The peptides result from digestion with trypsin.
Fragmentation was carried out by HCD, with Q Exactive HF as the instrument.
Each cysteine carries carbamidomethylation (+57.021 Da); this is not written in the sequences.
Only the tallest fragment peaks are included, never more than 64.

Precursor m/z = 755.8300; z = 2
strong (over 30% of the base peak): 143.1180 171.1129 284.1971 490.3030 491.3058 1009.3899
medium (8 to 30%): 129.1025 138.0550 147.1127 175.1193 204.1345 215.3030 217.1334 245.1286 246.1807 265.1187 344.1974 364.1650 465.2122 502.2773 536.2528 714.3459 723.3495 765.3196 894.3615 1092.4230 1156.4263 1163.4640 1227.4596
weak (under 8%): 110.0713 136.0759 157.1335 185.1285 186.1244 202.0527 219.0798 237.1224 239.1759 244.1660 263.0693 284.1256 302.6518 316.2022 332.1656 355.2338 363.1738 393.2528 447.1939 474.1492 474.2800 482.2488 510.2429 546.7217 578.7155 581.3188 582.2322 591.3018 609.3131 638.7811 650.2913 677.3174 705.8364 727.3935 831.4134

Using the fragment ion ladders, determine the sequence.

Precursor record: m/z 755.8300 | charge 2+ | neutral mass 1509.645 Da.

Here is the y series, read from the C-terminus and starting from water plus a proton (19.018):
y1 147.1127: +128.0949 = K
y2 204.1345: +57.0218 = G
y3 364.1650: +160.0305 = C(+57.02)
y4 465.2122: +101.0472 = T
y5 536.2528: +71.0406 = A
y6 650.2913: +114.0385 = N
y7 765.3196: +115.0283 = tentatively D
y8 894.3615: +129.0419 = E
y9 1009.3899: +115.0284 = D
y10 1156.4263: +147.0364 = M(+15.99)
y11 1227.4596: +71.0333 = A
From the last y ion to the intact peptide (MH+): 283.19 = an unread stretch

b ladder, starting at 1.007 for a proton, read from the N-terminus:
b2 171.1129: +170.1056 = a gap consistent with A + V, or G + L/I
b3 284.1971: +113.0842 = L/I
b4 355.2338: +71.0367 = A

Combined: [170.1056]LAM(ox)DE[115.0283]NATCGK. These steps give only the mass of each gap. L = Leu or Ile.

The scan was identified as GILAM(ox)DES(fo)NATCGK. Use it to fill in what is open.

- GI: calculated 170.106, observed 170.1056
- S(fo): calculated 115.027, observed 115.0283
Whole peptide: calculated 1509.644 Da, measured 1509.645.

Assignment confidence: 90%
Fragment assignments: 129.1025 y1-H2O; 143.1180 a2; 147.1127 y1; 171.1129 b2; 186.1244 y2-H2O; 204.1345 y2; 284.1971 b3; 332.1656 internal LAM(ox); 355.2338 b4; 364.1650 y3; 447.1939 internal LAM(ox)D; 465.2122 y4; 474.1492 internal DES(fo)N; 536.2528 y5; 578.7155 y10++; 650.2913 y6; 765.3196 y7; 894.3615 y8; 1009.3899 y9; 1092.4230 y10-CH4SO; 1156.4263 y10; 1163.4640 y11-CH4SO; 1227.4596 y11